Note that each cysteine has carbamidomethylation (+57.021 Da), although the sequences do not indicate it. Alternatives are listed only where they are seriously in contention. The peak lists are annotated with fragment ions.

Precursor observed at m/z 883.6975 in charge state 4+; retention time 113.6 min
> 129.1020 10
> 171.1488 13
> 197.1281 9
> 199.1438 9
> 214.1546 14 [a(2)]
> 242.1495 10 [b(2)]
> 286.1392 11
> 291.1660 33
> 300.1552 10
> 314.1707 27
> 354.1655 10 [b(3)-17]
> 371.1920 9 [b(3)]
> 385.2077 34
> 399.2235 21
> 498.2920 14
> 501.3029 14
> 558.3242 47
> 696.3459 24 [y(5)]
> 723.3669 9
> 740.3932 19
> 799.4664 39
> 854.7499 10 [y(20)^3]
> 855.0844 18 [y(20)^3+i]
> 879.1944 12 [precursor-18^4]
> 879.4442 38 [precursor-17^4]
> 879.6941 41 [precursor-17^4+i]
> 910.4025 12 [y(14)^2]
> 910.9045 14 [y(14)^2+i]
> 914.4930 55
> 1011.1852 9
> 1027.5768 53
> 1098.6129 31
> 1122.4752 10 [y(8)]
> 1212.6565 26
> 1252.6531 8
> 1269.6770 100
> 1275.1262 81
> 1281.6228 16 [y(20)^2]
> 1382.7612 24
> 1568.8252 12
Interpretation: QLEMILNKPGLK[Propionyl]YKPVCNQVECHPYFNR
Confidence: less likely, 25%
Could also be: QLEMILNKPGLKYK[Propionyl]PVCNQVECHPYFNR (less likely, 10%)
The fragments leave the site open.
Observed mass: 3530.761 Da

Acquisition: Species in the dataset: Escherichia coli and Homo sapiens. Recorded for this sample: strain: A549; material: cells; treatment: 4% formaldehyde fixation; dose: 1 mM labeling reagent; time: 30 min labeling; medium: Ham's F-12K with 10% FBS. Proteins were subjected to digestion with trypsin. MS2 spectra: HCD, acquired on Orbitrap Eclipse.